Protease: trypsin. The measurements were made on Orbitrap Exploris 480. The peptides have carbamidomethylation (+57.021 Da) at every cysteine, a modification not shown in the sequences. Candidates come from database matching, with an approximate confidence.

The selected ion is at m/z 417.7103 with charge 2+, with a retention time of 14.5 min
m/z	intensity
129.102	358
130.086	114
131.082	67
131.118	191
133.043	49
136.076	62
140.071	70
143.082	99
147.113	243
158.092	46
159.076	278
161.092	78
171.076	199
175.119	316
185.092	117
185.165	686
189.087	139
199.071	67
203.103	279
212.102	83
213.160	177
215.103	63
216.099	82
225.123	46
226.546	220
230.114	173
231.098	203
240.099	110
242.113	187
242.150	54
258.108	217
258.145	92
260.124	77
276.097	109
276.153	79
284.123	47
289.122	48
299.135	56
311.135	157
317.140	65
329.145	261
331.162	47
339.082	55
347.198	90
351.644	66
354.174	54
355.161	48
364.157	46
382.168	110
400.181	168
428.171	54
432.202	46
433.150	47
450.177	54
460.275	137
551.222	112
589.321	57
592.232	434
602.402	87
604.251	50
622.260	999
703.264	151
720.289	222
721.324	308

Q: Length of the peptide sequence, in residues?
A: The peptide has 7 residues.

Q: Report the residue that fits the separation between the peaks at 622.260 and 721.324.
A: Here the gap is 99.064, a match for valine (V) with its residue mass of 99.068.

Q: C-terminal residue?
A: Arginine, symbol R.

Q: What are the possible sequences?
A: IVATCDR (prob. 98%)

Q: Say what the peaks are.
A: imm C(cam) (133.043) | y(1)-NH3+ (158.092) | y(1)+ (175.119) | a(2)+ (185.165) | b(2)+ (213.160) | y(3)-NH3+ (433.150) | y(3)+ (450.177) | y(4)+ (551.222) | y(5)-H2O+ (604.251) | y(5)+ (622.260) | y(6)+ (721.324)